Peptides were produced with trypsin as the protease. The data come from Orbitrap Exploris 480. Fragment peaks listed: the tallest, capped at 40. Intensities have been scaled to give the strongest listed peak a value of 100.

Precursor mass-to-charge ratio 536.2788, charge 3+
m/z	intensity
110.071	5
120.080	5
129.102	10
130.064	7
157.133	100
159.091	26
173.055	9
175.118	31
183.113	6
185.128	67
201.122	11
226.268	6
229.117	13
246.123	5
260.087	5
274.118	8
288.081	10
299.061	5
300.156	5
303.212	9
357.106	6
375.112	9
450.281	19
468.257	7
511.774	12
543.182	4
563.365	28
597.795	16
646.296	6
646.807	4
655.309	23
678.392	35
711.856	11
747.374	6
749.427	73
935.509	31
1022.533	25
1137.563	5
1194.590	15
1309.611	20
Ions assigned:
immonium F	120.080
a2	157.133
immonium W	159.091
int. DG	173.055
y1	175.118
b2	185.128
int. LD-CO	201.122
int. LD	229.117
int. SW-CO	246.123
int. GDS	260.087
int. SW	274.118
int. DGD	288.081
int. ALD	300.156
y2	303.212
int. DGDS	375.112
y3	450.281
y7²⁺	468.257
y8²⁺	511.774
y4	563.365
y10²⁺	597.795
y11²⁺	655.309
y5	678.392
y12²⁺	711.856
y13²⁺	747.374
y6	749.427
y7	935.509
y8	1022.533
y9	1137.563
y10	1194.590
y11	1309.611
Proposed peptide: LALDGDSWADIFKR
Match probability: 99%
PTMs: none
Explained intensity: 91%
Bonds covered: 13 of 13